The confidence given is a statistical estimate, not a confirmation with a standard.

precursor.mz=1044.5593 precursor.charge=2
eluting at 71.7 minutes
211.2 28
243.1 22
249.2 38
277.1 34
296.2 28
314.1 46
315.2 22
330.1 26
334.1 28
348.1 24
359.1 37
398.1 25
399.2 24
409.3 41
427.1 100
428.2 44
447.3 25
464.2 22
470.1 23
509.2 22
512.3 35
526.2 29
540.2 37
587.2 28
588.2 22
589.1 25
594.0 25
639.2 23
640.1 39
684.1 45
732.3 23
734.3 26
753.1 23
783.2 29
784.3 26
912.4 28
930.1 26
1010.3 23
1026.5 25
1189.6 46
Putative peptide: LPSELVNFYLEVGYGFIK (secure, 99%)
Theoretical neutral mass: 2087.0979 Da | Precursor error: +2.9 ppm | Matched intensity: 37% | Backbone bonds with an ion: 9 of 17 | Protein's organism: Bacillus subtilis
Fragment annotation: 427.1 b4 | 684.1 y6 | 409.3 b4-H2O | 540.2 b5 | 512.3 a5 | 783.2 y7 | 912.4 y8 | 211.2 b2 | 447.3 y4-NH3 | 753.1 b7 | 639.2 b6 | 243.1 y2-NH3 | 464.2 y4

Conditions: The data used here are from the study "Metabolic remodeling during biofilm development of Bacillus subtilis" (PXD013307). The sample was taken from Bacillus subtilis subsp. subtilis NCIB 3610 = ATCC 6051 = DSM 10. The sample: strain: NCIB 3610; material: pellicle biofilm cells; time: 32 h. Peptides were generated by digestion with trypsin. For these spectra the fragmentation method was HCD. Fragment tolerance: 0.5 m/z.